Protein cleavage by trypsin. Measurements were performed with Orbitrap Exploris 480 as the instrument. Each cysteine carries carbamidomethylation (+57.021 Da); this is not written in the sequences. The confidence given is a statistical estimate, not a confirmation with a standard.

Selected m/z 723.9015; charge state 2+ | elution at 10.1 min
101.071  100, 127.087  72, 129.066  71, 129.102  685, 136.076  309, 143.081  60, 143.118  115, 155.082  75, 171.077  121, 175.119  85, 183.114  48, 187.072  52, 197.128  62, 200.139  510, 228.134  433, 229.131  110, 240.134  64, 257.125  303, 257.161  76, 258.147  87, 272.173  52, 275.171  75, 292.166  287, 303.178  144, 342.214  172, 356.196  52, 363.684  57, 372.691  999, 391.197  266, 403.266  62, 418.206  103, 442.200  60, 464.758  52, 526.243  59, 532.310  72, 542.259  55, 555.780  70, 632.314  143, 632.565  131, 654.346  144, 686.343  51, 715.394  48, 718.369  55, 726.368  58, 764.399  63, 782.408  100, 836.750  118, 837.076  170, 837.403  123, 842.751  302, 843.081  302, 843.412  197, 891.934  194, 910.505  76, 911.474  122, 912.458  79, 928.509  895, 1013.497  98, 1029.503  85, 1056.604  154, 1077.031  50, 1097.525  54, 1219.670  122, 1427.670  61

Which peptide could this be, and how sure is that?
NLYKPLADEKQK
Conf.: almost certain, 99%

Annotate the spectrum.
{"imm(Q)": 101.071, "y1-H2O+": 129.102, "imm(Y)": 136.076, "a2+": 200.139, "b2+": 228.134, "y2-H2O+": 257.161, "y2-NH3+": 258.147, "y2+": 275.171, "b3+": 391.197, "y3+": 403.266, "y8++": 464.758, "y4+": 532.310, "int(PLADEK)": 654.346, "y6+": 718.369, "y8-H2O+": 910.505, "y8-NH3+": 911.474, "y8+": 928.509, "y9+": 1056.604, "y10+": 1219.670}

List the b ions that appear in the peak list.
b2 and b3.

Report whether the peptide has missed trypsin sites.
1 altogether: after K10.

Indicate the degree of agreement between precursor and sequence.
The mass error is +0.4 ppm, as the calculated m/z is 723.9012.